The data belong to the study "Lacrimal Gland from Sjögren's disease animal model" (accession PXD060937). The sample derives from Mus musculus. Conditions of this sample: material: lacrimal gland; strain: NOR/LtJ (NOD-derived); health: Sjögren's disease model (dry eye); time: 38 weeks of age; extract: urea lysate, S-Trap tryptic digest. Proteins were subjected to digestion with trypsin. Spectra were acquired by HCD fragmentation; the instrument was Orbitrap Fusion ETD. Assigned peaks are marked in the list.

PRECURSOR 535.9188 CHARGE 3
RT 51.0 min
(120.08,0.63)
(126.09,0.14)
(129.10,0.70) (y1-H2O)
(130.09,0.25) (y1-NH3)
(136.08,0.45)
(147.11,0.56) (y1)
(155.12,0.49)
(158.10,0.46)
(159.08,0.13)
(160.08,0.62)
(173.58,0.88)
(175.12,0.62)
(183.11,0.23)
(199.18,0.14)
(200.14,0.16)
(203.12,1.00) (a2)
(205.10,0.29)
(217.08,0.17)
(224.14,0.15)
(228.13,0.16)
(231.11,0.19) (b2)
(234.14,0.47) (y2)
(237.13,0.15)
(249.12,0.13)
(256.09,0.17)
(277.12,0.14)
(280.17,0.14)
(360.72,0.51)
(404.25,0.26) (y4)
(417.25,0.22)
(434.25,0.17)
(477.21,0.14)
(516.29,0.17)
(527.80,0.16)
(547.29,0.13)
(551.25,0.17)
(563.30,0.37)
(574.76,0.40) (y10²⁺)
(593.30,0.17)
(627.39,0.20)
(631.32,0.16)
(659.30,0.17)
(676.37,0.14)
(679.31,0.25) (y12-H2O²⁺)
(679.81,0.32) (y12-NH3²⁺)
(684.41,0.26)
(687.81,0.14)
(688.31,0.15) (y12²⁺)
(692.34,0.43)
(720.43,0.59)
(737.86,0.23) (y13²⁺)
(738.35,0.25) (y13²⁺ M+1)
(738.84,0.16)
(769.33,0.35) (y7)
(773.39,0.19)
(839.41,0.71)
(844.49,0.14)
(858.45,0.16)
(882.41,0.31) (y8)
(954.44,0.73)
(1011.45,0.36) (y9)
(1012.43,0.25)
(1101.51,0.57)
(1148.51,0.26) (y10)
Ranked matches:
* MVQVHELSC(mmts)EGISK - 99%
Modified residues: methylthio (MMTS) blocking on C9 | Elemental formula: C66H112N18O22S3 | Theoretical neutral mass: 1604.7361 Da | Share of listed intensity explained: 32% | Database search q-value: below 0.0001 | Species: Mus musculus | Measured neutral mass: 1604.735 Da | Stretches of unproven order: Q3-V4, S8-E10, G11-I12